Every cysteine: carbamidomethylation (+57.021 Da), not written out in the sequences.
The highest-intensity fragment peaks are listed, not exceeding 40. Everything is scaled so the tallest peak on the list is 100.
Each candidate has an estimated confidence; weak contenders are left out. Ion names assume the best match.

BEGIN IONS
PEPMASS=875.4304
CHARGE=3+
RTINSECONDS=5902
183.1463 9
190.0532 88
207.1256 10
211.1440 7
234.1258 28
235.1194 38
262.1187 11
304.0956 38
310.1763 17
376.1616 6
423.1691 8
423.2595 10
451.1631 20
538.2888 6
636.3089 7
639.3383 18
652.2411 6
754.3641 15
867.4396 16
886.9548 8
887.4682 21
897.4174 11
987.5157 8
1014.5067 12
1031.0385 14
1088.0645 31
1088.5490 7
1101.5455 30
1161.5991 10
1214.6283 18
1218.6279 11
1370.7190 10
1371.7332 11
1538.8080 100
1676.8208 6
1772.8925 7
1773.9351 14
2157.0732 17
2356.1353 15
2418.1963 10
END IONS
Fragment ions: b1 (190.0532), PH-CO internal (207.1256), LP internal (211.1440), NF-CO internal (234.1258), PH internal (235.1194), NF internal (262.1187), b2 (304.0956), y2 (310.1763), NFN internal (376.1616), a3 (423.1691), y3 (423.2595), b3 (451.1631), y4 (538.2888), y5 (639.3383), b5 (652.2411), y6 (754.3641), y7 (867.4396), y16++ (886.9548), y8 (1014.5067), y9 (1101.5455), y10 (1214.6283), y12 (1370.7190), y12 13C (1371.7332), y14 (1538.8080), y20-NH3 (2157.0732), y22-NH3 (2418.1963)
Rank 1: (ac)-M(ox)NFNSSLPHPAGVISFLDTDLYK, very high, 99%
Molecular formula: C119H178N28O37S; Intensity explained: 77%; Cleavages seen: 16 of 22; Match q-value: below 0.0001; Neutral mass: 2623.269 Da; Order not shown by the fragments: N4-S5, S6-L7, P8-H9, P10-A11, G12-V13, Y22-K23

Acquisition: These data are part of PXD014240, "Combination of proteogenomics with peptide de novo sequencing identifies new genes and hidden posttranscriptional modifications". Sample origin: Sordaria macrospora. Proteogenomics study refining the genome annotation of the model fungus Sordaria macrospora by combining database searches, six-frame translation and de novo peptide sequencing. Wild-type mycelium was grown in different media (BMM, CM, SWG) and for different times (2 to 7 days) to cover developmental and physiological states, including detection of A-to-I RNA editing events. Experimental condition: strain: R19027 (wild type); genotype: wild type; genome: PRJNA391581; material: mycelium; time: 7 days; medium: BMM liquid medium; method: trypsin digestion, pH 8. Protein cleavage by trypsin.